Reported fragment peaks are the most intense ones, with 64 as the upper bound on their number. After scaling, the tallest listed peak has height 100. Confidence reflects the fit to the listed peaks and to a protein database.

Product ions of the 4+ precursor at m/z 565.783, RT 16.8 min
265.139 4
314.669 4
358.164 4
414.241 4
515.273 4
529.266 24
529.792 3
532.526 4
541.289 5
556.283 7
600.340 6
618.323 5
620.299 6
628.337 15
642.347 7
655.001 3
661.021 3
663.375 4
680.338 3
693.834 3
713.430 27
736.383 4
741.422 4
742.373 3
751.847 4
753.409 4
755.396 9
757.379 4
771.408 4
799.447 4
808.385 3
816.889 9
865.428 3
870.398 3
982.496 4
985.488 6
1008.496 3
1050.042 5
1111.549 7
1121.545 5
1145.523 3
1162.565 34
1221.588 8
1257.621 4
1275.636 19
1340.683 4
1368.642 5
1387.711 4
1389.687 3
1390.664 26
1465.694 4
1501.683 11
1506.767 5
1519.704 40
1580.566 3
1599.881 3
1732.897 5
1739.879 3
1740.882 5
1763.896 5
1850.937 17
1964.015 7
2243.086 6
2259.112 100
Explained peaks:
* 265.139 = b(4)++
* 314.669 = b(5)++
* 414.241 = b(3)
* 529.266 = b(4)
* 556.283 = b(13)+++
* 600.340 = a(5)
* 628.337 = b(5)
* 713.430 = a(6)
* 741.422 = b(6)
* 751.847 = y(12)-NH3++
* 808.385 = y(13)-NH3++
* 816.889 = y(13)++
* 985.488 = b(8)
* 1145.523 = y(9)-NH3
* 1162.565 = y(9)
* 1257.621 = y(10)-H2O
* 1275.636 = y(10)
* 1390.664 = y(11)
* 1501.683 = y(12)-H2O
* 1519.704 = y(12)
First choice: REKDVLEDIPRWEGKQFD (confidence 0.90)
Mods: none; Backbone bonds with an ion: 8 of 17; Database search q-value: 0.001; Organism: Rattus norvegicus; Observed mass: 2259.103 Da; Residues whose order the peaks leave open: R1-K3, P10-E13, G14-D18

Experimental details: The analysed material came from Rattus norvegicus. Experimental condition: material: striatal slice releasate; extract: C18 microbead capture. No enzymatic digestion preceded the measurement of these peptides. Instrument = timsTOF Pro 2.